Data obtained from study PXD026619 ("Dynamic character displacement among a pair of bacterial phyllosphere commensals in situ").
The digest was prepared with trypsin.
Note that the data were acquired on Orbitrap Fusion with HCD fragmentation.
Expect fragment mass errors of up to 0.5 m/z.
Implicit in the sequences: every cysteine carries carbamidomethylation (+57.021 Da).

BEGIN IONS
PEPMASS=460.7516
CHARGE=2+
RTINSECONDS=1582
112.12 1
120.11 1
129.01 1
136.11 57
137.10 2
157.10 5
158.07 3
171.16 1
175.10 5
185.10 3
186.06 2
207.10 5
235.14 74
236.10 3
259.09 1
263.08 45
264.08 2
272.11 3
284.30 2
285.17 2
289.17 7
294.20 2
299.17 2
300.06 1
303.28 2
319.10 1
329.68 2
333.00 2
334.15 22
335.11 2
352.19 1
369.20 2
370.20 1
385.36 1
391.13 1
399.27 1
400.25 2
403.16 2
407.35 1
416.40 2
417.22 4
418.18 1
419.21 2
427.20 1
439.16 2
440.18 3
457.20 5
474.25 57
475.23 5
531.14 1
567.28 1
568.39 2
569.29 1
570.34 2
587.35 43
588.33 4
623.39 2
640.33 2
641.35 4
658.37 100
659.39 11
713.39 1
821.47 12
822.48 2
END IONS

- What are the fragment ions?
  175.10 → y1
289.17 → y3
417.22 → y4
474.25 → y5
587.35 → y6
294.20 → y6(2+)
658.37 → y7
821.47 → y8
263.08 → b2
334.15 → b3
157.10 → y1-18
272.11 → y3-17
400.25 → y4-17
457.20 → y5-17
640.33 → y7-18
641.35 → y7-17
235.14 → a2
136.11 → imm Y
418.18 → y4 isotope
475.23 → y5 isotope
588.33 → y6 isotope
659.39 → y7 isotope
822.48 → y8 isotope

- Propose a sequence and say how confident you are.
  VYALGQGGR [very strong]

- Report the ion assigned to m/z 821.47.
  That's y8 at m/z 821.47, in other words the last 8 residues (YALGQGGR), charge 1+.

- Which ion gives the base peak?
  Ion y7 is the peak at m/z 658.37: the last 7 residues (ALGQGGR), charge 1+.